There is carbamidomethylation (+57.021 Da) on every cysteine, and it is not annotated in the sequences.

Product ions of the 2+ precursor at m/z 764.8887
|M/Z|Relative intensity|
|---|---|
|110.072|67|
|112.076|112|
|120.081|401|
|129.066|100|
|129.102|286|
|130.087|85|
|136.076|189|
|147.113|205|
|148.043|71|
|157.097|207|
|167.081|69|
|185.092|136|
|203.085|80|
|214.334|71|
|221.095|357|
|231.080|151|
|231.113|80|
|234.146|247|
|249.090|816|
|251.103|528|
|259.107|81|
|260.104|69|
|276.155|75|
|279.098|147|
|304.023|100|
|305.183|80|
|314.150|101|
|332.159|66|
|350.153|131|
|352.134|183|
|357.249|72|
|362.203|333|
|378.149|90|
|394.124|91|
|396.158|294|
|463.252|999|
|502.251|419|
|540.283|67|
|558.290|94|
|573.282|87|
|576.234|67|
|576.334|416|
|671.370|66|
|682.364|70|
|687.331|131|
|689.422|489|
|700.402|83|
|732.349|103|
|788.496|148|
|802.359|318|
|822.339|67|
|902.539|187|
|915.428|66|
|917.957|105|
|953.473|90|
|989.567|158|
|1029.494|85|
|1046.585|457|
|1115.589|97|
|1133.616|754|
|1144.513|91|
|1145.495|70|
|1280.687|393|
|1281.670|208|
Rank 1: M(ox)TFSGSNVLITGASK - 99%
PTMs: oxidation on M1
Precursor mass error: +1.7 ppm
Cleavages seen: 13 of 14
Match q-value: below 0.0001
From protein: 3-oxoacyl-[acyl-carrier-protein] reductase (fabG, A0AAI8MLH5)
Organism: Helicobacter cinaedi
Order not shown by the fragments: M1-T2
Assignments: 120.081 imm(F), 129.066 int. GA, 129.102 y1-18, 130.087 y1-17, 147.113 y1, 185.092 b2-64, 221.095 a2, 231.080 b2-18, 234.146 y2, 249.090 b2, 305.183 y3, 332.159 b3-64, 362.203 y4, 378.149 b3-18, 396.158 b3, 463.252 y5, 576.334 y6, 682.364 y14-18(2+), 689.422 y7, 788.496 y8, 822.339 b8-18, 902.539 y9, 989.567 y10, 1046.585 y11, 1115.589 y12-18, 1133.616 y12, 1280.687 y13

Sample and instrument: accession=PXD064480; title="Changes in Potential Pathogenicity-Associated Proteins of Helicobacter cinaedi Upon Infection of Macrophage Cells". Taxon: Helicobacter cinaedi CCUG 18818 = ATCC BAA-847. Digestion of the proteins employed trypsin. Note that the instrument was Q Exactive HF.